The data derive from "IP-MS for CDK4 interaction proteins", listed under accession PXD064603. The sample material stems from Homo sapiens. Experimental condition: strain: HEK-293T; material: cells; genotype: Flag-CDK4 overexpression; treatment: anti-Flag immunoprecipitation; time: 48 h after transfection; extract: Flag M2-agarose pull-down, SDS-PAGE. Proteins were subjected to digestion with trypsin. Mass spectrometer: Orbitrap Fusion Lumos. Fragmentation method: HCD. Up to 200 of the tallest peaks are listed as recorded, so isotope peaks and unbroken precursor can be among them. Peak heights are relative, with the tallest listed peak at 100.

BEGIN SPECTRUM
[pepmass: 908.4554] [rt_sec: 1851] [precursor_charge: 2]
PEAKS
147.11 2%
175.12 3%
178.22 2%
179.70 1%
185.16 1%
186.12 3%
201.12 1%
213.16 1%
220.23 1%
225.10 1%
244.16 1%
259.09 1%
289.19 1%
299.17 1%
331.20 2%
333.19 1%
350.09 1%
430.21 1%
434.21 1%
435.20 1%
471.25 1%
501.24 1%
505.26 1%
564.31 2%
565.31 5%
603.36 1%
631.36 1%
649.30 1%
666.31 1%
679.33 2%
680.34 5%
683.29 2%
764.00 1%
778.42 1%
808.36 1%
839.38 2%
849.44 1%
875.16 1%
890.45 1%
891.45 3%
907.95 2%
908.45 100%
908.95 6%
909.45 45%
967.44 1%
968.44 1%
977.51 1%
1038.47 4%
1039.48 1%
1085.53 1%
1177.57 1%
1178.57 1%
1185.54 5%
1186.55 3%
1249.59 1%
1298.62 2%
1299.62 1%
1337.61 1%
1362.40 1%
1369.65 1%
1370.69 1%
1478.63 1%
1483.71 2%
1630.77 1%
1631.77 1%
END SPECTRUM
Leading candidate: (+57.02)-KFNALFAQGNYSEAAK
Confidence: medium, 70%
Alternative assignments: K(+57.02)FNALFAQGNYSEAAK (very low, 15%)
The doubt is over which residue is modified.
Protein's organism: Homo sapiens; Precursor neutral mass: 1814.896 Da
Fragment annotation under the best match: 908.45 p(2+), 1185.54 y11, 1038.47 y10, 1186.55 y11 13C, 186.12 b1, 839.38 y8, 1483.71 y14, 1298.62 y12, 147.11 y1, 967.44 y9, 1299.62 y12 13C, 1039.48 y10 13C, 1631.77 y15 13C, 505.26 y5, 299.17 internal-NAL, 849.44 b7, 1630.77 y15, 501.24 b4-17, 778.42 b6, 1369.65 y13, 968.44 y9 13C, 430.21 b3-17, 289.19 y3, 631.36 b5, 977.51 b8, 603.36 a5, 333.19 b2, 201.12 y2-17